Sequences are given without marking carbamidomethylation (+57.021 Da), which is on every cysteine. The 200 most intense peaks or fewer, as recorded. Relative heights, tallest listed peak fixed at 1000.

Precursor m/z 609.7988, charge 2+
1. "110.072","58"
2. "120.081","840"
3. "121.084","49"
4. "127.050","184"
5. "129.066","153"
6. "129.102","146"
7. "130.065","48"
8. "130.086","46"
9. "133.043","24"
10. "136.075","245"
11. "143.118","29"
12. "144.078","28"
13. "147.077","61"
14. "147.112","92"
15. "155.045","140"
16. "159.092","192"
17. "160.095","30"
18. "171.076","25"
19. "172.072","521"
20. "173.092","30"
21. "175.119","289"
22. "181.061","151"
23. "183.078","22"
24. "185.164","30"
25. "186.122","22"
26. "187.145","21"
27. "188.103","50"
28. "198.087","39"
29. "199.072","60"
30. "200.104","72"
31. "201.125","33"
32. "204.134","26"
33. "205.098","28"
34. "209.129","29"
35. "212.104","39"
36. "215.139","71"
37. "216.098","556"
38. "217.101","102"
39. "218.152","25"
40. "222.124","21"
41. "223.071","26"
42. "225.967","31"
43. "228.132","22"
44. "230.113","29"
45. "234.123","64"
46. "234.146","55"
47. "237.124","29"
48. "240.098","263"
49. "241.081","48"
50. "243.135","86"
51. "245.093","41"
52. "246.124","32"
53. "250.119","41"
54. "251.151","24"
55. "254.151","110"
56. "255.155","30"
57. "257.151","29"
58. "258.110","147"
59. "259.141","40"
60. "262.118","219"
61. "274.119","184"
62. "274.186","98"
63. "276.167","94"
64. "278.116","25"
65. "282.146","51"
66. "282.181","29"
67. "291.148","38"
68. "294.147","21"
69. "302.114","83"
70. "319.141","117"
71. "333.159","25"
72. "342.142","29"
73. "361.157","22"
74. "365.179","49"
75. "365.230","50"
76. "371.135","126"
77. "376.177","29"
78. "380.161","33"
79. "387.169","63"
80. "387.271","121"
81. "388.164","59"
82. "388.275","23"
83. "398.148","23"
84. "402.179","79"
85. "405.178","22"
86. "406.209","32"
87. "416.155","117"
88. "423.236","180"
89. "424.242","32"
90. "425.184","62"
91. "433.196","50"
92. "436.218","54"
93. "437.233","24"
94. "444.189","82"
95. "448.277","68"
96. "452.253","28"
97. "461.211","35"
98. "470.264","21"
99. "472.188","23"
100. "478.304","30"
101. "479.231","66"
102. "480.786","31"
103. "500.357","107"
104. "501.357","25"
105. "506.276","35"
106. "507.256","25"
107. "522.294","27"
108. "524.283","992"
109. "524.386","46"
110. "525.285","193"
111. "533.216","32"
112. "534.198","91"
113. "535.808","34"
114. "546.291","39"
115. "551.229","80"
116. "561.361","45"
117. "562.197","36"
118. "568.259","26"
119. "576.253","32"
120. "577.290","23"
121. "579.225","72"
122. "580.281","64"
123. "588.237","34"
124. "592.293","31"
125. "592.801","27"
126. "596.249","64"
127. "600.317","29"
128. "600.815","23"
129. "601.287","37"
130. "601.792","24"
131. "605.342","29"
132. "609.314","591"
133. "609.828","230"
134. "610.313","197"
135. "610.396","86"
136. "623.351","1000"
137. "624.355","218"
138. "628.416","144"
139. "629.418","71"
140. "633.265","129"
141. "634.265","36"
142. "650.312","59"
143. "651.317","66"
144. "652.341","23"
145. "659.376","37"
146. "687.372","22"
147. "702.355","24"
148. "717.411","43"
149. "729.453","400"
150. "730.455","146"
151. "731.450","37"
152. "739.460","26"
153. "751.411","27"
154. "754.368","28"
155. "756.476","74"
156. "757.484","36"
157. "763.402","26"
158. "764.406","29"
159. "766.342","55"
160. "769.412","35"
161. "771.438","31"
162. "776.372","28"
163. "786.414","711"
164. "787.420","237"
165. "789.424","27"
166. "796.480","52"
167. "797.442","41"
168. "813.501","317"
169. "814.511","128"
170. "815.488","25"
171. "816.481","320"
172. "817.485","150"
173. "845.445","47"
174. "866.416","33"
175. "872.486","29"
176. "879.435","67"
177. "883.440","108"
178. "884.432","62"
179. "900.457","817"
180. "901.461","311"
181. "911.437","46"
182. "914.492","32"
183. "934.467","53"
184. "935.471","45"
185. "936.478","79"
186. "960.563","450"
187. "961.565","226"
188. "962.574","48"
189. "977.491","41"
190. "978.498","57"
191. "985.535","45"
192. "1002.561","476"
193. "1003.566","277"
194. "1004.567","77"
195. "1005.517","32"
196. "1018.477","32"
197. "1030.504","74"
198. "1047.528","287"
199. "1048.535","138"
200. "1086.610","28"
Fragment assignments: 175.12 y1 | 276.17 y2 | 423.24 y3 | 524.28 y4 | 623.35 y5 | 786.41 y6 | 900.46 y7 | 1047.53 y8 | 172.07 b2 | 319.14 b3 | 596.25 b5 | 259.14 y2-NH3 | 406.21 y3-NH3 | 506.28 y4-H2O | 507.26 y4-NH3 | 605.34 y5-H2O | 883.44 y7-NH3 | 1030.50 y8-NH3 | 155.05 b2-NH3 | 302.11 b3-NH3 | 416.16 b4-NH3 | 579.23 b5-NH3 | 144.08 a2 | 291.15 a3 | 601.29 parent-NH3^2 | 201.13 int(VT) | 234.12 int(NF-CO) | 250.12 int(NY-CO) | 262.12 int(NF) | 278.12 int(NY) | 425.18 int(FNY) | 120.08 imm F | 136.08 imm Y | 121.08 imm F+i | 424.24 y3+i | 525.29 y4+i | 601.79 parent-NH3^2+i | 624.36 y5+i | 787.42 y6+i | 901.46 y7+i | 1048.54 y8+i
Proposed peptide: GNFNYVTFTR (0.99)
Mods: none
Elemental formula: C56H79N15O16
Precursor error: +0.1 ppm
Explained intensity: 42%
Bonds covered: 8 of 9
Stretches of unproven order: G1-N2
Likely also present: SQWSPALTISK (2+, m/z 609.33): 147.11 y1 | 216.10 b2 | 234.15 y2 | 402.18 b3 | 448.28 y4 | 561.36 y5 | 729.45 y7 | 816.48 y8 | 1002.56 y9

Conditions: The sample was sourced from Scophthalmus maximus. Recorded for this sample: material: liver lipid droplets; time: 48 hours post-injection; treatment: PBS injection (control). Proteins were cut into peptides with trypsin. Data were collected with HCD fragmentation on Q Exactive HF.